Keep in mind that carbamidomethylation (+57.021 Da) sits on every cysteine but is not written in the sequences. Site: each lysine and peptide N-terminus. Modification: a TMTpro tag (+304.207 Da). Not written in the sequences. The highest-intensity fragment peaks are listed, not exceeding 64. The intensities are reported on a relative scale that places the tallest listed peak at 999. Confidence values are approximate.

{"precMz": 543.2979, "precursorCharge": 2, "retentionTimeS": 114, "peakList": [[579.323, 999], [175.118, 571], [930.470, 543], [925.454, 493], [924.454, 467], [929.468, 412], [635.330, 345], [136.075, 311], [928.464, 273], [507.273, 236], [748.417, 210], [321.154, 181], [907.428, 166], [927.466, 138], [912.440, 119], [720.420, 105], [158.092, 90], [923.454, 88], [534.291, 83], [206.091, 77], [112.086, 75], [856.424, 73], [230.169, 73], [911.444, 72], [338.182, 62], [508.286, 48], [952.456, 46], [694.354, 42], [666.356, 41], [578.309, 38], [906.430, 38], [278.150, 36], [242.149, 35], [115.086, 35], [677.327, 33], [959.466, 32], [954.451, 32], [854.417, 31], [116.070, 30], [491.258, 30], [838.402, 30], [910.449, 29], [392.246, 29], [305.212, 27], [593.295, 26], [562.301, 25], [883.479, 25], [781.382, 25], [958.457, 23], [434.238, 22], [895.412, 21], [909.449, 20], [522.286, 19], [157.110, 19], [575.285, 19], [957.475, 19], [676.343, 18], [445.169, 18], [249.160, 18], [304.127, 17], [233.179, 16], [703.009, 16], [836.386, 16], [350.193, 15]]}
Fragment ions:
- y1, 175.118
- y2, 338.182
- y4, 508.286
- y5, 579.323
- y6, 694.354
- b1, 392.246
- b2, 507.273
- b3, 578.309
- b4, 635.330
- b5, 748.417
- y1-NH3, 158.092
- y2-NH3, 321.154
- y3-NH3, 434.238
- y4-NH3, 491.258
- y5-NH3, 562.301
- y6-H2O, 676.343
- y6-NH3, 677.327
- a5, 720.420
- parent-H2O++, 534.291
- internal-AGL, 242.149
- imm(R-NH3), 112.086
- imm(Y), 136.075
- tag ion, 305.212
Candidate: SDAGLYR
Probability correct: 99%
Calculated mass: 1084.5838 Da
Explained intensity: 49%
Backbone bonds with an ion: 6 of 6
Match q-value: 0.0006
Neutral mass: 1084.581 Da
Cleavage: one end was not made by the enzyme
Stretches of unproven order: none

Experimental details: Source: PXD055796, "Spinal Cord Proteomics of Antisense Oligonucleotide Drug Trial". Sample: Homo sapiens. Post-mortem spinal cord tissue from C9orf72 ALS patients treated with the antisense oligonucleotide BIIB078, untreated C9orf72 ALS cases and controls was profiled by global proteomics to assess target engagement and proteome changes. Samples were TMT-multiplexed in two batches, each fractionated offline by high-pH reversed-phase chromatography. Experimental condition: run type: fraction series; material: spinal cord tissue; extract: high-pH reversed-phase peptide fraction; fraction: 55. The sample was digested using trypsin. Data were collected with HCD fragmentation on Orbitrap Astral.